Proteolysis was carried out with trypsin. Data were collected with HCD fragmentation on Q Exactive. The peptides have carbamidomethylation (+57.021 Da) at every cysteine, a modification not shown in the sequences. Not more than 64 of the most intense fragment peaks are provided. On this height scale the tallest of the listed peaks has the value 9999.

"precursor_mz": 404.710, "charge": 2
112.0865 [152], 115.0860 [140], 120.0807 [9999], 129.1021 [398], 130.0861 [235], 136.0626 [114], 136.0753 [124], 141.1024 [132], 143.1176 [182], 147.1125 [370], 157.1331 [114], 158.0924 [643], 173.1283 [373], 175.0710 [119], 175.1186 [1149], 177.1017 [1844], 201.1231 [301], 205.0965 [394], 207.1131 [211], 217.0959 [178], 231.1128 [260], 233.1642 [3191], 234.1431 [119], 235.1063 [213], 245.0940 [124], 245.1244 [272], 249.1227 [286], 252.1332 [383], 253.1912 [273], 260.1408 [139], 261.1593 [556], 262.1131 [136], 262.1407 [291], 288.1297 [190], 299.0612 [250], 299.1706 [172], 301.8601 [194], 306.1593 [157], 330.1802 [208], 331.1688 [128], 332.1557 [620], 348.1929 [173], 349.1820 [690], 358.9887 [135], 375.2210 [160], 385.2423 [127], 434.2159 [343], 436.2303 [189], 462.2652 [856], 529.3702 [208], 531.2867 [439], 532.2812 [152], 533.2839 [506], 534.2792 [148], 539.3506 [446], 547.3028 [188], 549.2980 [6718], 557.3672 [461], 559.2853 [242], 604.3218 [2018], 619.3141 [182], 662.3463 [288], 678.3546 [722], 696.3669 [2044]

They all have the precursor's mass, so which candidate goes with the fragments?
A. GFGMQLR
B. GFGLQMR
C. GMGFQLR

Option B, GFGLQMR.

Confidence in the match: 0.95
Assigned peaks:
112.0865 imm R-NH3
120.0807 imm F
158.0924 y1-NH3
175.1186 y1
177.1017 a2
205.0965 b2
299.1706 internal GLQ
306.1593 y2
434.2159 y3
547.3028 y4
604.3218 y5